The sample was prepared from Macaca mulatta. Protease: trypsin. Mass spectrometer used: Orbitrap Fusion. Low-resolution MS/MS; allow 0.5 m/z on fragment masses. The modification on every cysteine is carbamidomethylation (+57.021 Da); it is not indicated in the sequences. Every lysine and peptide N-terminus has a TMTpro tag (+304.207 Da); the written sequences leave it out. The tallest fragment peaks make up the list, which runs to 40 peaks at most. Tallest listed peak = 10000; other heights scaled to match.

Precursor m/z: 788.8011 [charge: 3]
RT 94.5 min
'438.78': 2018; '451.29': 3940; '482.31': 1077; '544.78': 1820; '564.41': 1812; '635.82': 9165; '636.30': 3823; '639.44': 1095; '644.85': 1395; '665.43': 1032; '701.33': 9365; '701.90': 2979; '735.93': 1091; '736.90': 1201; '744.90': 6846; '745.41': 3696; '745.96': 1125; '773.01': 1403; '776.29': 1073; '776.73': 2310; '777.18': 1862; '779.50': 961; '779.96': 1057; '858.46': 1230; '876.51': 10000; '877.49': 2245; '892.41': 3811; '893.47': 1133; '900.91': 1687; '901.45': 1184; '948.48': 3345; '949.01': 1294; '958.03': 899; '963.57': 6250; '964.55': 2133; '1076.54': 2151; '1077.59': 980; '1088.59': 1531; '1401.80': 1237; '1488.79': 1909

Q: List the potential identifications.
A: {"VLCSQPVSILSPNTLK": 0.99}

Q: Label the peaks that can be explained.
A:
451.29 → y1
564.41 → y2
665.43 → y3
779.50 → y4
876.51 → y5
438.78 → y5++
963.57 → y6
482.31 → y6++
1076.54 → y7
736.90 → y11++
892.41 → b5
1088.59 → b7
544.78 → b7++
644.85 → b9++
1401.80 → b10
701.33 → b10++
1488.79 → b11
744.90 → b11++
900.91 → b14++
958.03 → b15++
858.46 → y5-H2O
635.82 → b9-H2O++
735.93 → b11-H2O++
948.48 → b15-H2O++
877.49 → y5 isotope
893.47 → b5 isotope
964.55 → y6 isotope
1077.59 → y7 isotope

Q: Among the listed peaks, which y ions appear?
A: y1, y2, y3, y4, y5, y6, y7 and y11.

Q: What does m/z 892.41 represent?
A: The ion observed at m/z 892.41 is b5. It represents the first 5 residues (VLCSQ), charge 1+.